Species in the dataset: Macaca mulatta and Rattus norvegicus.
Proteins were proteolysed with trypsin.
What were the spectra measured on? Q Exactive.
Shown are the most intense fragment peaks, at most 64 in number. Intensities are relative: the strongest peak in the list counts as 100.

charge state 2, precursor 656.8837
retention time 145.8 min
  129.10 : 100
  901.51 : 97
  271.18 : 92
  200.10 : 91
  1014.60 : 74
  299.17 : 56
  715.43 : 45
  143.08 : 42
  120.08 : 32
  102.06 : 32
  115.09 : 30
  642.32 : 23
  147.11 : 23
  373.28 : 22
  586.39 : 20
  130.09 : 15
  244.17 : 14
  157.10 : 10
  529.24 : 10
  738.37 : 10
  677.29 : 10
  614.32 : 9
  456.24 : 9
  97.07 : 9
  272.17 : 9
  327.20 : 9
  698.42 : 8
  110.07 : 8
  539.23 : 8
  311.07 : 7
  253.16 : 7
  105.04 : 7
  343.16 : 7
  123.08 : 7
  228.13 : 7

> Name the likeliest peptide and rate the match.
AAGVIWENVLLK
Reliability: 0.99

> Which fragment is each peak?
immonium E 102.06, a2 115.09, y1-H2O 129.10, y1-NH3 130.09, b2 143.08, y1 147.11, int GV 157.10, b3 200.10, int AGV 228.13, a4 271.18, b4 299.17, int NVL 327.20, int ENV 343.16, y3 373.28, int ENVL 456.24, int WENV 529.24, y5 586.39, y6 715.43, y7 901.51, y8 1014.60

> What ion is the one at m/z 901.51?
m/z 901.51 is due to y7, that is, the last 7 residues (WENVLLK), charge 1+.

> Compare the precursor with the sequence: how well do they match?
We calculate m/z 656.8848, so the error is -1.7 ppm.

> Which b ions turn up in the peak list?
b2, b3 and b4.

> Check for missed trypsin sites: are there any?
None were missed.